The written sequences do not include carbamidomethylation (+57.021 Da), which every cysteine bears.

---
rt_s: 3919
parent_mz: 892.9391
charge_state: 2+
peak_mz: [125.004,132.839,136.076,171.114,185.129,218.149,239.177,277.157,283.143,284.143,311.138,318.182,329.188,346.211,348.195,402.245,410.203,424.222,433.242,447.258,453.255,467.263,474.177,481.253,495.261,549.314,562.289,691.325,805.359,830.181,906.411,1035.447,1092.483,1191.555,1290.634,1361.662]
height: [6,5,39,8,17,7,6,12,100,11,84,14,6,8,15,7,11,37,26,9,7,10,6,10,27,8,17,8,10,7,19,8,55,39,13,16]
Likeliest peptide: FYIAVVGETNEESQAK [99%]
Formula: C79H121N19O28
Calculated monoisotopic mass: 1783.8628 Da
Backbone bonds with an ion: 13 of 15
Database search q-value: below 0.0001
From protein: Phosphoglucomutase (pgm, A0A0H2ZN08)
Position in protein: 544-559
Interpreted peaks:
- a2, 283.143
- b2, 311.138
- y10, 1092.483
- y11, 1191.555
- imm. Y, 136.076
- b3, 424.222
- b4, 495.261
- y4, 433.242
- y8, 906.411
- IA internal, 185.129
- y5, 562.289
- y13, 1361.662
- YIA internal, 348.195
- y12, 1290.634
- YI internal, 277.157
- y7, 805.359
- a4, 467.263
- YIAV internal, 447.258
- y9, 1035.447
- AV internal, 171.114
- y6, 691.325
- y3, 346.211
- y2, 218.149
- y3-NH3, 329.188

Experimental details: Organisms in this study: Streptococcus pneumoniae TIGR4 and Streptococcus pneumoniae D39. Cell lysates of Streptococcus pneumoniae strains TIGR4, a TIGR4 prp deletion mutant and D39 were fractionated by size-exclusion chromatography to identify an unknown protease. Protein bands from SDS-PAGE of the collected fractions were excised and identified by LC-MS/MS. Proteolytic enzyme: trypsin. Mass spectrometer: Q Exactive HF.